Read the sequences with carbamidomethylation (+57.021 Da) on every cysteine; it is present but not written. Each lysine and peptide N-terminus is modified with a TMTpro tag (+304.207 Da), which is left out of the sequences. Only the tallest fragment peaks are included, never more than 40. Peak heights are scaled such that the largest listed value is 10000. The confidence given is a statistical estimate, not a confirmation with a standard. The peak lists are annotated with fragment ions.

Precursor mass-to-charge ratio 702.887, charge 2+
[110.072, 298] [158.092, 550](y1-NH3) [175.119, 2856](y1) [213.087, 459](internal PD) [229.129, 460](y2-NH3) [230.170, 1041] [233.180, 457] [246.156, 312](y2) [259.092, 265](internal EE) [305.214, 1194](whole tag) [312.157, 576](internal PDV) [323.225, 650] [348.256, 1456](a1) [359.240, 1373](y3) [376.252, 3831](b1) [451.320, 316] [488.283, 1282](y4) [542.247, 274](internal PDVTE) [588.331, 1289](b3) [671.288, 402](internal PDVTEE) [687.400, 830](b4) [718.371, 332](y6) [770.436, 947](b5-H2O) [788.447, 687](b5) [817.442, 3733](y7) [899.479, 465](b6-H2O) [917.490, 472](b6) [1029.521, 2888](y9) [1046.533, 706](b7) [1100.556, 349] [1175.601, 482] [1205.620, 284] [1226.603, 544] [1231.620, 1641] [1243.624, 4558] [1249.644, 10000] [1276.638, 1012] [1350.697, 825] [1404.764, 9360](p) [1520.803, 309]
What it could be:
- APDVTEELAR | 0.99
Modifications: only the fixed ones
Molecular formula: C54[13C]7H102N14[15N]2O21
Explained intensity: 62%
Bonds covered: 8 of 9
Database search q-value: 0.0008
Protein: Sorbin and SH3 domain-containing protein 2 isoform X1 (SORBS2, A0A9F5MUI1)
Organism: Python bivittatus
Order not fixed by the main ion series: P2-D3

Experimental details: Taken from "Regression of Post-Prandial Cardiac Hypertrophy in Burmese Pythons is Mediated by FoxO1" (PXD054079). Source species: Python bivittatus. Sample conditions: material: heart ventricle tissue; mixed: pooled feeding timepoints (TMT multiplex). Digest: trypsin. MS used: Q Exactive HF-X. Fragment peaks have been charge-reduced to 1+ wherever their charge could be determined.